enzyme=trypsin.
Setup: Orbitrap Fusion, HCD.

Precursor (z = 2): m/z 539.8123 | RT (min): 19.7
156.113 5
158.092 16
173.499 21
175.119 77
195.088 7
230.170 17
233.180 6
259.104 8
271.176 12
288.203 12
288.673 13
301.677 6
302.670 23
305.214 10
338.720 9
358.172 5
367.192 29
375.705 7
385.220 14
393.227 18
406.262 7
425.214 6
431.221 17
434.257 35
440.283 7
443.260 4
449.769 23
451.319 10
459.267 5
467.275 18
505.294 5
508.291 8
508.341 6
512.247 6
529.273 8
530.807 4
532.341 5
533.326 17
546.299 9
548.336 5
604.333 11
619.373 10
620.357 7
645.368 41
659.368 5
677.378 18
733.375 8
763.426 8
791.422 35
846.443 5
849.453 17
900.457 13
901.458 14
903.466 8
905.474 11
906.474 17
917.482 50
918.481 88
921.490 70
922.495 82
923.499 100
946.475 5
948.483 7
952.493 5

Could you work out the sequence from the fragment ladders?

The precursor appears at m/z 539.8123 with charge 2+; its neutral mass is 1077.610 Da.

y ladder (C-terminus first), start = water + proton (19.018):
y1 175.119: +156.101 = R
y2 288.203: +113.084 = L/I
y4 459.267: +171.064 = a gap, perhaps G + N
y5 546.299: +87.032 = S
y6 645.368: +99.069 = V
Spacing between the final y ion and MH+: 433.25 = E with the terminal +304.21

The b-ion series, read from the N-terminus, with a start of 1.007 (one proton):
b1 434.257: +433.250 = E with the terminal +304.21
b2 533.326: +99.069 = V
b3 620.357: +87.031 = S
b4 677.378: +57.021 = G
b5 791.422: +114.044 = N
MH+ minus water minus the last b ion: 269.18 = a gap, perhaps L/I + R

The sequence assigned to this spectrum is [TMTpro]-EVSGNLR, and its computed mass is 1077.610 Da. Caveat: nothing in these steps tells L from I.

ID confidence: very strong
What each peak is:
- 158.092: y1-NH3
- 175.119: y1
- 259.104: SGN internal
- 271.176: y2-NH3
- 288.203: y2
- 305.214: whole tag
- 358.172: VSGN internal
- 385.220: y3-NH3
- 406.262: a1
- 434.257: b1
- 459.267: y4
- 529.273: y5-NH3
- 530.807: precursor-H2O^2
- 533.326: b2
- 546.299: y5
- 620.357: b3
- 645.368: y6
- 659.368: b4-H2O
- 677.378: b4
- 763.426: a5
- 791.422: b5